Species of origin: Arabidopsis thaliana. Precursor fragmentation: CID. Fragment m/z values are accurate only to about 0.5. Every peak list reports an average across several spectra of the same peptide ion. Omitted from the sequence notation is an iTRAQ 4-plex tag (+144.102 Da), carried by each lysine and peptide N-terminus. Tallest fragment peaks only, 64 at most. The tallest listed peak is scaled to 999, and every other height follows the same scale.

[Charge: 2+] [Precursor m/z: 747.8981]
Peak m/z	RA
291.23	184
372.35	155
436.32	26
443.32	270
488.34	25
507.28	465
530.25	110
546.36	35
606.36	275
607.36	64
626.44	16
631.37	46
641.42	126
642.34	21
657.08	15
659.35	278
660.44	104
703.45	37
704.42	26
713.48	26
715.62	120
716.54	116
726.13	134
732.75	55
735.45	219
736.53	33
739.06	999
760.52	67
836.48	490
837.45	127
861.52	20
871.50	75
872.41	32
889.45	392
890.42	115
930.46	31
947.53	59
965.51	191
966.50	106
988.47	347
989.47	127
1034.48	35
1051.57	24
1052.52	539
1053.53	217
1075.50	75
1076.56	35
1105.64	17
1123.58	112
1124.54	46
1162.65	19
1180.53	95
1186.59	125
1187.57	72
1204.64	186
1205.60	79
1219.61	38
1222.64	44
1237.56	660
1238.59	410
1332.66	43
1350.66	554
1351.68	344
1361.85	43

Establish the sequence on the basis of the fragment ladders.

Charge 2+ and m/z 747.8981 put the neutral mass of the precursor at 1493.782 Da.

From a start of water plus a proton (19.018), the y ions read from the C-terminal end:
y1 291.23: +272.21 = K(+144.10)
y3 507.28: +216.05 = a gap that may be C + L/I, or D + T, or E + S (this step gives no order)
y4 606.36: +99.08 = V
y5 735.45: +129.09 = E
y6 836.48: +101.03 = T
y7 965.51: +129.03 = E
y8 1052.52: +87.01 = S
y9 1123.58: +71.06 = A
y10 1180.53: +56.95 = G
y11 1237.56: +57.03 = G
From the last y ion to the intact peptide (MH+): 257.23 = L/I with the terminal +144.10

Start at 1.007 (a proton) and follow the b series from the N-terminus:
b? 372.35: +371.34 = a gap that may be A + R, or L/I + N, or Q + V, after taking off the terminal +144.10 (this step gives no order)
b? 443.32: +70.97 = A
b? 530.25: +86.93 = S
b? 659.35: +129.10 = E
b? 760.52: +101.17 = T
b? 889.45: +128.93 = E
b? 988.47: +99.02 = V
b? 1075.50: +87.03 = S
b? 1204.64: +129.14 = E
From the last b ion to the whole peptide (MH+ - H2O): 272.14 = K(+144.10)

The peptide comes out as IGGASETEVSEK, calculated mass 1493.782 Da. Telling L from I takes more than these masses.

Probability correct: 0.99
Ions assigned: y1 (291.23) | b3 (372.35) | b4 (443.32) | y3 (507.28) | b5 (530.25) | y4 (606.36) | y4 M+1 (607.36) | a6 (631.37) | b6-H2O (641.42) | b6 (659.35) | b6 M+1 (660.44) | y5 (735.45) | y5 M+1 (736.53) | precursor-H2O^2+ (739.06) | b7 (760.52) | y6 (836.48) | y6 M+1 (837.45) | b8-H2O (871.50) | b8-H2O M+1 (872.41) | b8 (889.45) | b8 M+1 (890.42) | y7-H2O (947.53) | y7 (965.51) | y7 M+1 (966.50) | b9 (988.47) | b9 M+1 (989.47) | y8-H2O (1034.48) | y8 (1052.52) | y8 M+1 (1053.53) | b10 (1075.50) | b10 M+1 (1076.56) | y9-H2O (1105.64) | y9 (1123.58) | y9 M+1 (1124.54) | y10-H2O (1162.65) | y10 (1180.53) | b11-H2O (1186.59) | b11-H2O M+1 (1187.57) | b11 (1204.64) | b11 M+1 (1205.60) | y11-H2O (1219.61) | y11 (1237.56) | y11 M+1 (1238.59)